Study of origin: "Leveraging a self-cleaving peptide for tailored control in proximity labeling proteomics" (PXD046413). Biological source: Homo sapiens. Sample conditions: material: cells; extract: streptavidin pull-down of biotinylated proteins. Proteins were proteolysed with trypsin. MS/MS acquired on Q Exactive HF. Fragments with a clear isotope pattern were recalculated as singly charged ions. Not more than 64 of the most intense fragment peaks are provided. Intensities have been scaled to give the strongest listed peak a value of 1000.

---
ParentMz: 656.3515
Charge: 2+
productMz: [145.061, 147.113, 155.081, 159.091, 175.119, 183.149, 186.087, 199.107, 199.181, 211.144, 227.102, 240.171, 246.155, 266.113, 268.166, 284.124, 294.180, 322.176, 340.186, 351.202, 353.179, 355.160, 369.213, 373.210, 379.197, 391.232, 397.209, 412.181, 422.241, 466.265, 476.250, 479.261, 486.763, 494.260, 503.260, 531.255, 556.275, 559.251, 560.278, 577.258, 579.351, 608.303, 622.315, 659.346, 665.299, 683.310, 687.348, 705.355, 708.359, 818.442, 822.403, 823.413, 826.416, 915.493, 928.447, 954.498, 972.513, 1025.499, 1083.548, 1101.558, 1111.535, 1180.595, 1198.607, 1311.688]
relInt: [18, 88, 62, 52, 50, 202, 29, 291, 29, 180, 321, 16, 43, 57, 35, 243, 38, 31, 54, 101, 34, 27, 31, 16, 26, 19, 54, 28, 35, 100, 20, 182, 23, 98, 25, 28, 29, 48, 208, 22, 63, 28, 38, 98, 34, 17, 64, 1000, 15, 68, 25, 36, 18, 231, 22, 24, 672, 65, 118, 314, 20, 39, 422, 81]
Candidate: LPEGPLPEGAGFK
Reliability: 99%
Not ruled out: nothing close
Modified residues: none | Chemical formula: C61H94N14O18 | Matched intensity: 85% | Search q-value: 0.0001 | Protein's organism: Homo sapiens
What each peak is:
- y7, 705.355
- y10, 972.513
- y12, 1198.607
- internal PE, 227.102
- y11, 1101.558
- internal PE-CO, 199.107
- internal PEG, 284.124
- y9, 915.493
- a2, 183.149
- y5, 479.261
- b2, 211.144
- y11-H2O, 1083.548
- y3, 351.202
- a5, 466.265
- b5, 494.260
- y1, 147.113
- prec, 1311.688
- y8, 818.442
- y7-H2O, 687.348
- internal GP, 155.081
- internal PEG-H2O, 266.113
- b3, 340.186
- b4, 397.209
- internal PEGAGF, 559.251
- y12-H2O, 1180.595
- y2, 294.180
- internal GPL, 268.166
- y4, 422.241
- y7++, 353.179
- b3-H2O, 322.176
- a4, 369.213
- internal GAG, 186.087
- y6, 608.303
- internal PEGAG, 412.181
- internal PEGA, 355.160
- b4-H2O, 379.197
- y10-H2O, 954.498
- y10++, 486.763
- b5-H2O, 476.250